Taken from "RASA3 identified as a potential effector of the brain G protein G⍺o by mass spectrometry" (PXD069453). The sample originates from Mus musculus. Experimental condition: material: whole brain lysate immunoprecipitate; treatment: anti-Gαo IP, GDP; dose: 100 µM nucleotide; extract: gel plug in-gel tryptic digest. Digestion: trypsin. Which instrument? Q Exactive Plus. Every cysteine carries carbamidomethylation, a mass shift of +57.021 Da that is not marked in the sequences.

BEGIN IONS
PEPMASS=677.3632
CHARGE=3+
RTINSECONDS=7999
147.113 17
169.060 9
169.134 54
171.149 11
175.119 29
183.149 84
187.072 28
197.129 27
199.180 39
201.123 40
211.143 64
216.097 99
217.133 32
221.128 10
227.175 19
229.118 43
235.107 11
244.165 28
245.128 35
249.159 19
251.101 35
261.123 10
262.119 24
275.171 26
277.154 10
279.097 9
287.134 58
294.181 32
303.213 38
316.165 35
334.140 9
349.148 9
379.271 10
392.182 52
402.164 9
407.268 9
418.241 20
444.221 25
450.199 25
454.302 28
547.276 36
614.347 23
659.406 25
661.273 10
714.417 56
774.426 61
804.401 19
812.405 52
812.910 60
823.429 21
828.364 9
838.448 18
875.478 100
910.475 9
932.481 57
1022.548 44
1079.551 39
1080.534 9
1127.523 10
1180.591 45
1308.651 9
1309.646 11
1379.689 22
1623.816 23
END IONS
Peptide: LPPVPFAQTFGTNLEDRK (secure)
PTMs: none
Molecular formula: C93H144N24O27
Calculated mass: 2029.0633 Da
Error: +2.2 ppm
Bond coverage: 11 of 17
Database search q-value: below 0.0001
Organism: Mus musculus
Neutral mass: 2029.068 Da
Ion assignments: 147.113 is y1, 183.149 is a2, 211.143 is b2, 294.181 is int. PPV, 303.213 is y2, 316.165 is int. PFA, 379.271 is a4, 407.268 is b4, 418.241 is y3, 444.221 is int. PFAQ, 547.276 is y4, 812.405 is y14^2, 812.910 is y14^2 iso1, 910.475 is y16^2, 932.481 is y8, 1079.551 is y9, 1180.591 is y10, 1308.651 is y11, 1309.646 is y11 iso1, 1379.689 is y12, 1623.816 is y14